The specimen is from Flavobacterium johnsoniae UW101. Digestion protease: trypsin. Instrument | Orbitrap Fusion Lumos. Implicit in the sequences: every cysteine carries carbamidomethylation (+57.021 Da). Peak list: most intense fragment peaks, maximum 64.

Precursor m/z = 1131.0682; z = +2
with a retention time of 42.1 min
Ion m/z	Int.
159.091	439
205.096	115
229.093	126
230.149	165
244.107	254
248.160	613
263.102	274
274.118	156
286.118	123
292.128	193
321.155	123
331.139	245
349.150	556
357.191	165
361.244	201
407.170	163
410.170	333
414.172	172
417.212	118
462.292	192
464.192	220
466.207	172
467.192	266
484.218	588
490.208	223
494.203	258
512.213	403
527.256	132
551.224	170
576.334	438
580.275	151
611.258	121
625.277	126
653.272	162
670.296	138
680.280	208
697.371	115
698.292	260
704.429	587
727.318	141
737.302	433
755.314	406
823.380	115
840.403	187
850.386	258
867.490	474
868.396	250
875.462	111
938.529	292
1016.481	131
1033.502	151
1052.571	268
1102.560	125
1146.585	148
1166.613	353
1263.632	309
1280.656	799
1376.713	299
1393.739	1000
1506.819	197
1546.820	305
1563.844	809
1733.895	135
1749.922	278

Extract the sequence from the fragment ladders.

Converting the precursor at m/z 1131.0682 (2+) to neutral mass gives 2260.122 Da.

y ions read from the C-terminal end; the starting point is water plus a proton (19.018):
y2 248.160: +229.142 = tentatively K + T, order unknown
y3 361.244: +113.084 = L/I
y4 462.292: +101.048 = T
y5 576.334: +114.042 = N
y6 704.429: +128.095 = K
y7 867.490: +163.061 = Y
y8 938.529: +71.039 = A
y9 1052.571: +114.042 = N
y10 1166.613: +114.042 = N
y11 1280.656: +114.043 = N
y12 1393.739: +113.083 = L/I
y13 1506.819: +113.080 = L/I
y14 1563.844: +57.025 = G
y15 1749.922: +186.078 = W
Gap from the last y ion to MH+: 511.21 = a gap, not read here

From a start of one proton (1.007), the b ions read from the N-terminal end:
b? 292.128: +291.121 = tentatively Q + Y, order unknown
b? 349.150: +57.022 = G
b? 512.213: +163.063 = Y
b? 698.292: +186.079 = W
b? 755.314: +57.022 = G
b? 868.396: +113.082 = L/I

Together the steps give {291.121}GYWGLLNNNAYKNTL{229.142}, with each open stretch written as its mass. Read L as L or I.

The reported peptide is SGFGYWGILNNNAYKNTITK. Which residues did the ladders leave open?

291.121: SGF, 291.122 by calculation
229.142: TK, 229.143 by calculation
Whole peptide: calculated 2260.128 Da, measured 2260.122.

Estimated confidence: 99%
Assigned peaks: 248.160 = y2+; 361.244 = y3+; 462.292 = y4+; 576.334 = y5+; 704.429 = y6+; 867.490 = y7+; 938.529 = y8+; 1052.571 = y9+; 1166.613 = y10+; 1280.656 = y11+; 1393.739 = y12+; 697.371 = y12++; 1506.819 = y13+; 1563.844 = y14+; 1749.922 = y15+; 875.462 = y15++; 292.128 = b3+; 349.150 = b4+; 512.213 = b5+; 698.292 = b6+; 755.314 = b7+; 868.396 = b8+; 230.149 = y2-H2O+; 1263.632 = y11-NH3+; 1376.713 = y12-NH3+; 1546.820 = y14-NH3+; 274.118 = b3-H2O+; 331.139 = b4-H2O+; 494.203 = b5-H2O+; 680.280 = b6-H2O+; 737.302 = b7-H2O+; 850.386 = b8-H2O+; 321.155 = a4+; 484.218 = a5+; 670.296 = a6+; 727.318 = a7+; 840.403 = a8+; 205.096 = int. GF; 229.093 = int. NN; 244.107 = int. WG; 357.191 = int. WGI; 407.170 = int. GYW; 414.172 = int. NNNA; 464.192 = int. GYWG; 159.091 = immonium W